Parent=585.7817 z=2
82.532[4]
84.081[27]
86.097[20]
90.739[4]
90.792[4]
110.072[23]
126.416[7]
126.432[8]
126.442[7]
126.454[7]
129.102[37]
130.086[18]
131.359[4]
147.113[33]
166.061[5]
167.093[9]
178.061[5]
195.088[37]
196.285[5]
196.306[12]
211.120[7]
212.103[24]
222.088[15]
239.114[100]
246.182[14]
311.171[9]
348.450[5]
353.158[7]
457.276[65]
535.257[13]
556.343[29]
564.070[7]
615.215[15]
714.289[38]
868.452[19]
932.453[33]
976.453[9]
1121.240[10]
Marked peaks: {"imm K-NH3": 84.08, "imm H": 110.07, "y1-H2O": 129.10, "y1-NH3": 130.09, "y1": 147.11, "a2": 211.12, "internal-PN": 212.10, "b2": 239.11, "y2": 246.18, "internal-VPN": 311.17, "b3": 353.16, "y4": 457.28, "y9 2+": 535.26, "y5": 556.34, "b5": 615.22, "b6": 714.29, "y8-CH4SO": 868.45, "y8": 932.45}
Possible peptides:
1. THNM(+15.99)DVPNVK | 0.99
Molecular formula: C48H79N15O17S; Monoisotopic mass: 1169.5499 Da; Error: -0.9 ppm; Share of listed intensity explained: 73%; Species: Sordaria macrospora; Observed mass: 1169.549 Da; Peptide ends: one end was not made by the enzyme; Order not fixed by the main ion series: M4-D5, P7-N8

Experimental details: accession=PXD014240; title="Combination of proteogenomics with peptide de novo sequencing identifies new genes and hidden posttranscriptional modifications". Sample species: Sordaria macrospora. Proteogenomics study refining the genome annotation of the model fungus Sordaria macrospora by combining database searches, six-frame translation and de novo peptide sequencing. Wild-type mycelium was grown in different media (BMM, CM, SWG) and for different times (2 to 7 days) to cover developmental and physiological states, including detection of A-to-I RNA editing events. Sample details: strain: R19027 (wild type); genotype: wild type; genome: PRJNA391581; material: mycelium; time: 7 days; medium: BMM liquid medium; method: trypsin digestion, pH 8. The protein sample was treated with trypsin for digestion.